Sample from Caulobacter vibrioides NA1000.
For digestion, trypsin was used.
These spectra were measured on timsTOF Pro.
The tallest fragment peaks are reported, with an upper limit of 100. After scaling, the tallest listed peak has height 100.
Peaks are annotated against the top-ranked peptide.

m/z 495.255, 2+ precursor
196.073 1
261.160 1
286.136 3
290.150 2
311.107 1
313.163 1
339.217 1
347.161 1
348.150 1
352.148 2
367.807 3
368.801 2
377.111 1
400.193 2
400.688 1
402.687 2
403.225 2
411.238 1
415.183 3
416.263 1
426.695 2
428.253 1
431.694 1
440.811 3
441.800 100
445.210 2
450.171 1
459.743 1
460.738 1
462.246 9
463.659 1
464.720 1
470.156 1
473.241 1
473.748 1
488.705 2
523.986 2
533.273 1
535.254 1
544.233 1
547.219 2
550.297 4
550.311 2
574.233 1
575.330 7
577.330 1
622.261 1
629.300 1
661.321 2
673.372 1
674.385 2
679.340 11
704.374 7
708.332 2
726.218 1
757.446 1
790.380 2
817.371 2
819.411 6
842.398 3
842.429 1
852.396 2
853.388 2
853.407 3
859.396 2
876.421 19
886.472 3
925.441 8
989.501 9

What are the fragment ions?
b4	415.18
y3	462.25
y4	575.33
y5	704.37
y7-NH3	859.40
y7	876.42
prec	989.50

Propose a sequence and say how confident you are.
1. LGDEIWTR	confident, 99%

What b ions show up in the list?
b4.

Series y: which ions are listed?
y3, y4, y5 and y7.

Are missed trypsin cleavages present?
The peptide contains none.

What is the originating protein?
Glutaminase (glsA, B8GYE8), residues 80 to 87.